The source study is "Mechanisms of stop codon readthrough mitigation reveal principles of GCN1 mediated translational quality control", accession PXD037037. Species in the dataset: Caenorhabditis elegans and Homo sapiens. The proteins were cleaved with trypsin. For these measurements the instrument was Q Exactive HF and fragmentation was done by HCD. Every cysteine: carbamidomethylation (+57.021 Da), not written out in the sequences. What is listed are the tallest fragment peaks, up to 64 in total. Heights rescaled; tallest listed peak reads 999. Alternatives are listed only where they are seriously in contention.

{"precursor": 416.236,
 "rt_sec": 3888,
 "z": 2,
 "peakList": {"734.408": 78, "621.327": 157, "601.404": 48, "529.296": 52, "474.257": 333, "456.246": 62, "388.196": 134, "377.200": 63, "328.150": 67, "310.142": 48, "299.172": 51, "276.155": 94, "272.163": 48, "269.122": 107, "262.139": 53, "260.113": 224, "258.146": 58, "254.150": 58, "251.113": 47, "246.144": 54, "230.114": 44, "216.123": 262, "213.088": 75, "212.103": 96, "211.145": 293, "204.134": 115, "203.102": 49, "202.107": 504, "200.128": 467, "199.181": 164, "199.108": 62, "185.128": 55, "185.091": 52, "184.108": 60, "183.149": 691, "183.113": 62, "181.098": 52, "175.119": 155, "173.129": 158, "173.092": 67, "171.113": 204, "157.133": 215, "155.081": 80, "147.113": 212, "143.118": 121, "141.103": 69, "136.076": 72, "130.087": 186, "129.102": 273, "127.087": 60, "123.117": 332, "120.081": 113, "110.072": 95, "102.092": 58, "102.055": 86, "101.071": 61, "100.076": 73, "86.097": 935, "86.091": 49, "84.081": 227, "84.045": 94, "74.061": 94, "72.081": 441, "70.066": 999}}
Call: PLFPTEK
Reliability: firm, 99%
Mods: none | Formula: C40H62N8O11 | Explained intensity: 52% | Backbone bonds with an ion: 6 of 6 | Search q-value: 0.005 | Observed mass: 830.457 Da | Residues the ladder does not order: none
Annotation: 70.07 P immonium | 74.06 T immonium | 84.05 E-H2O immonium | 84.08 K-NH3 immonium | 86.10 L/I immonium | 102.06 E immonium | 120.08 F immonium | 129.10 y1-H2O | 130.09 y1-NH3 | 147.11 y1 | 171.11 int PT-CO | 181.10 int PT-H2O | 183.15 a2 | 199.11 int PT | 211.15 b2 | 258.15 y2-H2O | 276.16 y2 | 310.14 int PTE-H2O | 328.15 int PTE | 377.20 y3 | 456.25 y4-H2O | 474.26 y4 | 621.33 y5 | 734.41 y6